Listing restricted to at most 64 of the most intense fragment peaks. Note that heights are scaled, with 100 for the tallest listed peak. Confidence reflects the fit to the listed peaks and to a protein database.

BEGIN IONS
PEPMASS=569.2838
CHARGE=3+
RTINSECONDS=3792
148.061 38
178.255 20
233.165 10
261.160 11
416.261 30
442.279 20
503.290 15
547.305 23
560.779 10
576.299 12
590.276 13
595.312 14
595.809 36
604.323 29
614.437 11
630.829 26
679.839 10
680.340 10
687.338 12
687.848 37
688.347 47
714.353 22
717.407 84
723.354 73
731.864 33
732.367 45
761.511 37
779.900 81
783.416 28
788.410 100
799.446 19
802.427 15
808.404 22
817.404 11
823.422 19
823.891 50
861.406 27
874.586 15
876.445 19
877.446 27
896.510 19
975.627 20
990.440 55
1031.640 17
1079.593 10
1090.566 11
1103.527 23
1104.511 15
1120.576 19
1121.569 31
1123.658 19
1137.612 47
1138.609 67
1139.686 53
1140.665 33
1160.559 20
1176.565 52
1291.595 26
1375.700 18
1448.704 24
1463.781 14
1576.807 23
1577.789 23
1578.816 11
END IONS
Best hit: LERMGLERMGANSLE
Reliability: 0.99
Formula: C69H120N22O24S2; Precursor error: +0.5 ppm; Intensity explained: 51%; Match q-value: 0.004; Stretches of unproven order: L1-E2, R8-M9, A11-N12
Labelled peaks:
* 148.061 = y1
* 416.261 = c3
* 547.305 = c4
* 590.276 = y6
* 595.809 = c10²⁺
* 604.323 = c5
* 679.839 = b12²⁺
* 680.340 = b12²⁺ 13C
* 688.347 = c12²⁺
* 714.353 = b13-H2O²⁺
* 717.407 = c6
* 723.354 = b13²⁺
* 731.864 = c13²⁺
* 732.367 = y13²⁺
* 779.900 = b14²⁺
* 788.410 = c14²⁺
* 861.406 = z8
* 990.440 = z9
* 1103.527 = z10
* 1160.559 = z11
* 1176.565 = y11
* 1291.595 = z12
* 1375.700 = c12
* 1448.704 = z13+H

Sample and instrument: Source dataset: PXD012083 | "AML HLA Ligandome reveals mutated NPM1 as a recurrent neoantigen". The biological source of the sample is Homo sapiens. Conditions of this sample: clinical group: acute myeloid leukemia; extract: HLA-bound peptides (immunoprecipitation). No protease was added before measurement. Acquired with EThcD fragmentation.